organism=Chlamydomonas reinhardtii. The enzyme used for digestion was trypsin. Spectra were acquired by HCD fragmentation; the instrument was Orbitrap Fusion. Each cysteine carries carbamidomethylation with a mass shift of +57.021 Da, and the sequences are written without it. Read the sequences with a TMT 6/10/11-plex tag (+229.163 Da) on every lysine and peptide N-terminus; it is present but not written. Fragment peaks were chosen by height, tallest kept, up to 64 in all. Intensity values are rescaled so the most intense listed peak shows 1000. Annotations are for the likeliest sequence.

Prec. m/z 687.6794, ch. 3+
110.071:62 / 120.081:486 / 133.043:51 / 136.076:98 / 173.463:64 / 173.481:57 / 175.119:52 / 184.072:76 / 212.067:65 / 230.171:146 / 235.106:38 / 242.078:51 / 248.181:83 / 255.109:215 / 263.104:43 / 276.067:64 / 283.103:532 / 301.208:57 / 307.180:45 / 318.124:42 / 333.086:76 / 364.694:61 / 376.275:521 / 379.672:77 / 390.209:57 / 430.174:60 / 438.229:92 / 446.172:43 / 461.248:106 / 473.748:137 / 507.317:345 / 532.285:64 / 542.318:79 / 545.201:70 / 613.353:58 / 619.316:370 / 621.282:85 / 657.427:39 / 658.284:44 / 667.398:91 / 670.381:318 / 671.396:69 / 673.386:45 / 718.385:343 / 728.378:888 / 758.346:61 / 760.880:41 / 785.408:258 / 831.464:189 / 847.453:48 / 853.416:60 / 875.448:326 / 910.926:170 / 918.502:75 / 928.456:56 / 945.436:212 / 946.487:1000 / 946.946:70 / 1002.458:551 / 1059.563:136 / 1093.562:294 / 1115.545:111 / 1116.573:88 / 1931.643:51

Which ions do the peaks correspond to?
376.275 (y(1) +K), 507.317 (y(2) +M), 670.381 (y(3) +Y), 785.408 (y(4) +D), 945.436 (y(5) +C), 1002.458 (y(6) +G), 1115.545 (y(7) +L), 301.208 (b(1) +A), 542.318 (b(4) +PSG), 613.353 (b(5) +A), 728.378 (b(6) +D), 875.448 (b(7) +F), 946.487 (b(8) +A), 1059.563 (b(9) +L), 847.453 (a(7)), 235.106 (internal-DF-28), 263.104 (internal-DF), 276.067 (internal-CD), 333.086 (internal-GCD), 446.172 (internal-LGCD), 120.081 (F immonium), 133.043 (C(cam) immonium), 136.076 (Y immonium), 230.171 (cleaved tag)

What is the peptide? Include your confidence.
APSGADFALGCDYMK (almost certain)

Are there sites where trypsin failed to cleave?
No missed cleavages.